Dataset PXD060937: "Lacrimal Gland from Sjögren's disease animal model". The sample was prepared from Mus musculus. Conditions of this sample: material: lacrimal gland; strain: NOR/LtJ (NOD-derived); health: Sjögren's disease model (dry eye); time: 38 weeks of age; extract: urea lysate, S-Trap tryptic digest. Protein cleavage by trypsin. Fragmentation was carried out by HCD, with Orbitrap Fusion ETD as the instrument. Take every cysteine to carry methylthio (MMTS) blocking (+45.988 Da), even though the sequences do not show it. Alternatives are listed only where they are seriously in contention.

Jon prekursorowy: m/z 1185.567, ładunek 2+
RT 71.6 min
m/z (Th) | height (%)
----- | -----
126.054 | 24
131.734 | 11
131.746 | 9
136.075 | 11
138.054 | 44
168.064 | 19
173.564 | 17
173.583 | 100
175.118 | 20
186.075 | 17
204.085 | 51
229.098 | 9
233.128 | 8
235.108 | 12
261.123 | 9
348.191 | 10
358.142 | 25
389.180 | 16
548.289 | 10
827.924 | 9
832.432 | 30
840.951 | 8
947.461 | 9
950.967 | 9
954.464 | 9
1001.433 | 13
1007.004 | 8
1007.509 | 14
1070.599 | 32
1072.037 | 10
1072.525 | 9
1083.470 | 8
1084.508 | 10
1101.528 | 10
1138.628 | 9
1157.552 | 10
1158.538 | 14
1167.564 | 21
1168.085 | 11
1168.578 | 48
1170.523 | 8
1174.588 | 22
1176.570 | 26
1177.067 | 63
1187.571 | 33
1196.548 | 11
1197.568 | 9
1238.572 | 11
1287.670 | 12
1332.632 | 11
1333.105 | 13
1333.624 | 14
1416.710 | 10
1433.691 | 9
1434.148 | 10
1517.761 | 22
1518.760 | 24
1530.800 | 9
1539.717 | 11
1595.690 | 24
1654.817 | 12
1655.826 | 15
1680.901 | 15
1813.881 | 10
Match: PMEISGTHTEINLDNAVEMIR - 90%
Formula: C99H164N28O35S2; Calculated mass: 2369.1355 Da; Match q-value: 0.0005; Protein match: NAD(P) transhydrogenase, mitochondrial (Nnt, Q61941); Residues: 902-922; Stretches of unproven order: P1-M2, I4-T7, N12-L13, N15-V17, E18-I20
Marked peaks:
175.118 → y1+
229.098 → b2+
358.142 → b3+
548.289 → y4+
827.924 → y14++
832.432 → y7+
947.461 → y8+
1007.004 → y18++
1007.509 → y18++ iso1
1083.470 → b10+
1157.552 → y10-NH3+
1174.588 → y10+
1176.570 → p-H2O++
1177.067 → p-NH3++
1196.548 → b11+
1287.670 → y11+
1416.710 → y12+
1517.761 → y13+
1518.760 → y13+ iso1
1654.817 → y14+
1655.826 → y14+ iso1